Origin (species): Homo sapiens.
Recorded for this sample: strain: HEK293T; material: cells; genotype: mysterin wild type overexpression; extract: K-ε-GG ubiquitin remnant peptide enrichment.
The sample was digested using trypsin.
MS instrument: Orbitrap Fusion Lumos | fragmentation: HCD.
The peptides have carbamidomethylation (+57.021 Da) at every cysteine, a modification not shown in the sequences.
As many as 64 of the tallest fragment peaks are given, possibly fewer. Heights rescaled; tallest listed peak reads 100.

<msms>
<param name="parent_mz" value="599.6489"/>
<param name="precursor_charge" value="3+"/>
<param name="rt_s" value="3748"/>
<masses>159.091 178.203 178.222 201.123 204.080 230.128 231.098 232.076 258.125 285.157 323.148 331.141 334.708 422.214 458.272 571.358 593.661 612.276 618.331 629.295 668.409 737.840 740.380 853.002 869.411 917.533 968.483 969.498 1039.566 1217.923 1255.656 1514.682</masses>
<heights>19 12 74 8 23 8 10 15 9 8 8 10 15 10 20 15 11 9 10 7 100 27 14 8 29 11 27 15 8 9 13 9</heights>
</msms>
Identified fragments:
668.409  y6
458.272  y4
159.091  Imm-W
334.708  y6²⁺
571.358  y5
1255.656  y10
258.125  b2
612.276  b6-NH3
230.128  a2
285.157  int(NGL)
629.295  b6
Leading candidate: WANGLSEEK(+114.04)PLSVPR (90%)
Mods: a diglycine remnant of ubiquitin on K9
Theoretical neutral mass: 1795.9217 Da
Explained intensity: 39%
Taxon: Homo sapiens
Residues the ladder does not order: W1-A2, N3-L5, E7-K9, S12-R15